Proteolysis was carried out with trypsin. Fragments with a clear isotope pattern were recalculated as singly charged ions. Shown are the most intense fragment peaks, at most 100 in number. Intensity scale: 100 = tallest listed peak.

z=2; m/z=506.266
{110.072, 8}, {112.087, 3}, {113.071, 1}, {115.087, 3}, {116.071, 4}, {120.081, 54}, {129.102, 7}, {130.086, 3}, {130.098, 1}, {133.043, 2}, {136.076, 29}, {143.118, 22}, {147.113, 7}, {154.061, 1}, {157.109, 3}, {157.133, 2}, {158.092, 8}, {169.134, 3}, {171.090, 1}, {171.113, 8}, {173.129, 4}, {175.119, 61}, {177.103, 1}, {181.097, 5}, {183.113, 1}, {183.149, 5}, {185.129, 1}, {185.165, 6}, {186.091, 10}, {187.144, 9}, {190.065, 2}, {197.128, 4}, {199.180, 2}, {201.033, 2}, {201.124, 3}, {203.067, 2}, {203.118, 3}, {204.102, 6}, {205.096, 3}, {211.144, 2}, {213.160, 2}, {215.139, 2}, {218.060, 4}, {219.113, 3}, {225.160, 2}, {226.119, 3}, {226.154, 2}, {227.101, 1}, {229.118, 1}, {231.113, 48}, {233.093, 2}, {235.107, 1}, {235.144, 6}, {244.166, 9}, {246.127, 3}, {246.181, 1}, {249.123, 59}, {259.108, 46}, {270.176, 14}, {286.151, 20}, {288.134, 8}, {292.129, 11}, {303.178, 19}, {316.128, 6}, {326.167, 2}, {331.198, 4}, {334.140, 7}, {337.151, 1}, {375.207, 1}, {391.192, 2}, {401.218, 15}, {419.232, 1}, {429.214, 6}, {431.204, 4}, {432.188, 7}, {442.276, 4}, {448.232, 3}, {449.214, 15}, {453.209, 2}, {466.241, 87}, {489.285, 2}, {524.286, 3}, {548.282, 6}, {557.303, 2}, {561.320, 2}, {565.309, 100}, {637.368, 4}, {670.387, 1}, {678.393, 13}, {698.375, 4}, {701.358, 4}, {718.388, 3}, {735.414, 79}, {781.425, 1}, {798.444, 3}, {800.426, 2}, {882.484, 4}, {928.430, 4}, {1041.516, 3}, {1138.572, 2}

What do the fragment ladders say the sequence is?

The precursor appears at m/z 506.266 with charge 2+; its neutral mass is 1010.517 Da.

The y ions, taken from the C-terminus, build up from water plus a proton (19.018):
y1 175.119: +156.101 = R
y2 303.178: +128.059 = Q
y3 466.241: +163.063 = Y
y4 565.309: +99.068 = V
y5 678.393: +113.084 = L/I
y6 735.414: +57.021 = G
y7 882.484: +147.070 = F
What remains between the final y ion and the whole peptide (MH+)? 129.04 = E

Sequence matched: EFGLVYQR (theoretical mass 1010.519 Da). The steps do not tell L from I, so the letters chosen there are not shown by the ladders.

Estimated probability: 0.99
Ion assignments:
| m/z | ion |
|---|---|
| 565.309 | y4 |
| 466.241 | y3 |
| 735.414 | y6 |
| 175.119 | y1 |
| 249.123 | a2 |
| 120.081 | imm(F) |
| 259.108 | b2-18 |
| 136.076 | imm(Y) |
| 143.118 | GL-28 internal |
| 286.151 | y2-17 |
| 303.178 | y2 |
| 449.214 | y3-17 |
| 678.393 | y5 |
| 292.129 | YQ internal |
| 158.092 | y1-17 |
| 171.113 | GL internal |
| 334.140 | b3 |
| 548.282 | y4-17 |
| 316.128 | b3-18 |
| 185.165 | LV-28 internal |
| 429.214 | b4-18 |
| 882.484 | y7 |
| 112.087 | imm(R-17) |
| 718.388 | y6-17 |
| 448.232 | y3-18 |
| 205.096 | FG internal |
| 157.109 | y1-18 |
| 213.160 | LV internal |
| 177.103 | FG-28 internal |